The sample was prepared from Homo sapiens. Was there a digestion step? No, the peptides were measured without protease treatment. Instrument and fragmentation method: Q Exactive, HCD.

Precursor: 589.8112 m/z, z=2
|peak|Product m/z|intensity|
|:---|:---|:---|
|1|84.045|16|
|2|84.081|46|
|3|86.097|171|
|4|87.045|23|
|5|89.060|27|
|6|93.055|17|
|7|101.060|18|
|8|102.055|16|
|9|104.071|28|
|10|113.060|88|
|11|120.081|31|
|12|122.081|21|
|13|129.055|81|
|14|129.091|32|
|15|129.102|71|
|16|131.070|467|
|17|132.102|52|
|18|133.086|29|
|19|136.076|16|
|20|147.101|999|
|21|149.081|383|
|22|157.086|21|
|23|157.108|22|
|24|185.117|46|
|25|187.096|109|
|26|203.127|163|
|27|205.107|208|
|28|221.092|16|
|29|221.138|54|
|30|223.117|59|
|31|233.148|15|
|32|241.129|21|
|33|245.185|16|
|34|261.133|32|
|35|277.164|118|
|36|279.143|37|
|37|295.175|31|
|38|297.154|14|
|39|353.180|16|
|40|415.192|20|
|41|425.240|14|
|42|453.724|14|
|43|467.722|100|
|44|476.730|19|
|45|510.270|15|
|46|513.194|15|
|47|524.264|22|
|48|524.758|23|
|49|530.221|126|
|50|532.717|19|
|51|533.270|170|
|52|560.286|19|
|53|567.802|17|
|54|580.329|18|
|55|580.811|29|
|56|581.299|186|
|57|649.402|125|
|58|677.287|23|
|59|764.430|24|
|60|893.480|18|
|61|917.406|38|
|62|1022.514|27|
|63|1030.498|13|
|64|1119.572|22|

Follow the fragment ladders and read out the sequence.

Precursor m/z 589.8112 at 2+ works out to 1177.608 Da neutral mass.

Here is the y series, read from the C-terminus and starting from water plus a proton (19.018):
y1 132.102: +113.084 = L/I
y2 245.185: +113.083 = L/I
y(n) 649.402: +404.217 = unidentified residues
y(n) 764.430: +115.028 = D
y(n) 893.480: +129.050 = E
y(n) 1022.514: +129.034 = E
From the final y ion to the full peptide (MH+): 156.10 = R

b-ion ladder, read starting at the N-terminus, from a single proton (1.007):
b(n) 415.192: +414.185 = unidentified residues
b(n) 530.221: +115.029 = D
b(n) 677.287: +147.066 = F

Between the cleavages of b 677.287 and y 245.185, by the precursor mass: 257.15 = a gap (could be E + K, or R + T, in either order)

Reading, N- to C-terminus: REEDF[gap 257.15]LL (unresolved stretches are given as masses). L = Leu or Ile.

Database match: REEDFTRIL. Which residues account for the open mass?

The gap of 257.15 is TR, calculated 257.149.
Whole peptide: calculated 1177.609 Da, measured 1177.608.

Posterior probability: 0.99
Fragment annotation:
84.045	imm E-H2O
86.097	imm L/I
102.055	imm E
120.081	imm F
132.102	y1
245.185	y2
415.192	b3
467.722	b7 2+
513.194	b4-NH3
524.264	b8 2+
530.221	b4
580.811	p-H2O 2+
581.299	p-NH3 2+
649.402	y5
677.287	b5
764.430	y6
893.480	y7
917.406	b7-NH3
1022.514	y8
1030.498	b8-NH3